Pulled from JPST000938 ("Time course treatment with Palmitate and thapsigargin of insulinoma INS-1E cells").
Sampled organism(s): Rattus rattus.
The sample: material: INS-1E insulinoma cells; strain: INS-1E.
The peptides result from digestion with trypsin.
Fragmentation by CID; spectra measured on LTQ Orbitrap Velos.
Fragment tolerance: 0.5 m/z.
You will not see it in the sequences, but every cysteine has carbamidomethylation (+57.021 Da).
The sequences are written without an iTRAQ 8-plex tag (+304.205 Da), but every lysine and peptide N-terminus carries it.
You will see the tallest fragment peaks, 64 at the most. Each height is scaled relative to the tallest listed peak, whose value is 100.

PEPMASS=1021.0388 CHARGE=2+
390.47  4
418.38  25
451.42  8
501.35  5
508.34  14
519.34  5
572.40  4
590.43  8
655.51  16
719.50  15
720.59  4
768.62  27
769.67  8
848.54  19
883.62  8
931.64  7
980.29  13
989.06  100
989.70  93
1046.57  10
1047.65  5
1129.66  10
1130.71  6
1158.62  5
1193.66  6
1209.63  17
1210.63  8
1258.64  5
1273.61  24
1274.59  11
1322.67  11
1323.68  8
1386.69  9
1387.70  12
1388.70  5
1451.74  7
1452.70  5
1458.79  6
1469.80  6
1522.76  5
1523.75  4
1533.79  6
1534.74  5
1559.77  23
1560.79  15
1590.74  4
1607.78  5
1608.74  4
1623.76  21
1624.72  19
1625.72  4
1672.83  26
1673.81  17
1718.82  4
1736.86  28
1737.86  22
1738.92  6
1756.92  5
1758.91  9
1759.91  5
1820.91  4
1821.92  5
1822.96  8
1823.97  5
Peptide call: ITAEEM[Oxidation]YDIFGK - very high
Modified residues: oxidation on M6 | Matched intensity: 41% | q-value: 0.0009 | Source protein: Splicing factor 3B, subunit 6 (Sf3b6, M0R835) | Protein positions: 29-40 | Residues the ladder does not order: none
Peak assignments:
390.47  4 = a1
418.38  25 = b1
451.42  8 = y1
501.35  5 = b2-H2O
508.34  14 = y2
519.34  5 = b2
572.40  4 = b3-H2O
590.43  8 = b3
655.51  16 = y3
719.50  15 = b4
720.59  4 = b4 isotope
768.62  27 = y4
769.67  8 = y4 isotope
848.54  19 = b5
883.62  8 = y5
931.64  7 = ?
980.29  13 = ?
989.06  100 = ?
989.70  93 = ?
1046.57  10 = y6
1047.65  5 = y6 isotope
1129.66  10 = ?
1130.71  6 = ?
1158.62  5 = b7
1193.66  6 = y7
1209.63  17 = ?
1210.63  8 = ?
1258.64  5 = ?
1273.61  24 = b8
1274.59  11 = b8 isotope
1322.67  11 = y8
1323.68  8 = y8 isotope
1386.69  9 = b9
1387.70  12 = ?
1388.70  5 = ?
1451.74  7 = y9
1452.70  5 = y9 isotope
1458.79  6 = ?
1469.80  6 = ?
1522.76  5 = y10
1523.75  4 = y10 isotope
1533.79  6 = b10
1534.74  5 = b10 isotope
1559.77  23 = ?
1560.79  15 = ?
1590.74  4 = b11
1607.78  5 = ?
1608.74  4 = ?
1623.76  21 = y11
1624.72  19 = y11 isotope
1625.72  4 = ?
1672.83  26 = ?
1673.81  17 = ?
1718.82  4 = ?
1736.86  28 = ?
1737.86  22 = ?
1738.92  6 = ?
1756.92  5 = ?
1758.91  9 = ?
1759.91  5 = ?
1820.91  4 = ?
1821.92  5 = ?
1822.96  8 = ?
1823.97  5 = ?